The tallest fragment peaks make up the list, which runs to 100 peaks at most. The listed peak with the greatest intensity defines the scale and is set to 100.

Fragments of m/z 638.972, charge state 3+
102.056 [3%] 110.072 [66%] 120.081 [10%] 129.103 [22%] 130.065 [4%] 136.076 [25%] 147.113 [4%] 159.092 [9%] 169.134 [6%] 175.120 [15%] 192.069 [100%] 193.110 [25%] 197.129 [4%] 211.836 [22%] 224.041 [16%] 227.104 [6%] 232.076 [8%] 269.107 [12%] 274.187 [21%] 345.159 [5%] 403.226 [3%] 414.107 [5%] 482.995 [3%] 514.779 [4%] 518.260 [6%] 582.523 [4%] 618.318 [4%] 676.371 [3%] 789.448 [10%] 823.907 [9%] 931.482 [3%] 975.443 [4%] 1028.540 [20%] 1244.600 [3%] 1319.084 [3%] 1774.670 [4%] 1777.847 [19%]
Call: HMELLREELMDDEVR [strong, 90%]
PTMs: none; Backbone bonds with an ion: 6 of 14; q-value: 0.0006; Neutral mass: 1913.894 Da; Order taken from the database: E3-D11
Fragment assignments: Imm-E (102.056) | Imm-H (110.072) | y1 (175.120) | b2 (269.107) | y2 (274.187) | y3 (403.226) | y4 (518.260) | y13++ (823.907) | y14 (1777.847)

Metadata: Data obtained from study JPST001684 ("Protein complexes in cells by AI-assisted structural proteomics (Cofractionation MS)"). The sample derives from Bacillus subtilis subsp. subtilis str. 168. The sample: strain: 168. Proteolysis: trypsin. Source instrument: Q Exactive.